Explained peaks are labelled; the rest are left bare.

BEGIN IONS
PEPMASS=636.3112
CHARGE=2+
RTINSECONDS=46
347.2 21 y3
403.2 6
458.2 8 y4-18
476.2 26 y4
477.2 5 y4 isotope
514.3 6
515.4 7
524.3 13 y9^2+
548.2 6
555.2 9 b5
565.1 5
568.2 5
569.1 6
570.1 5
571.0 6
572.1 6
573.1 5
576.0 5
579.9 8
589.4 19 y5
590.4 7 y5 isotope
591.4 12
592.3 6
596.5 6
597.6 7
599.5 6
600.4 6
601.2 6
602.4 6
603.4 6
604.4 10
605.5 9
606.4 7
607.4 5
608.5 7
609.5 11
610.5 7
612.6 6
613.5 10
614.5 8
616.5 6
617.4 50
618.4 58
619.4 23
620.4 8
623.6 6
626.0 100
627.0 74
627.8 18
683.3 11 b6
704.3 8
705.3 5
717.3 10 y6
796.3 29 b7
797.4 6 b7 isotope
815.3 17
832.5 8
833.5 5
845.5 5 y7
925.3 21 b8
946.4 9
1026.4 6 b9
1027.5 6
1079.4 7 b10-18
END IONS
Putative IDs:
1) [Gln->pyro-Glu]-QISDQQLETAR (very high)
Modified residues: cyclisation to pyroglutamate on the N-terminus
Molecular formula: C52H86N16O21
Calculated mass: 1270.6153 Da
Precursor mass error: -5.9 ppm
Precursor neutral mass: 1270.608 Da
Stretches of unproven order: Q1-I2, S3-D4, A10-R11

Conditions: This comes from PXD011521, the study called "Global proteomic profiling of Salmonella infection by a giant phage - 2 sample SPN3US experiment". The protease here was trypsin. Instrument: LTQ Orbitrap Velos. Fragment m/z values are accurate only to about 0.5.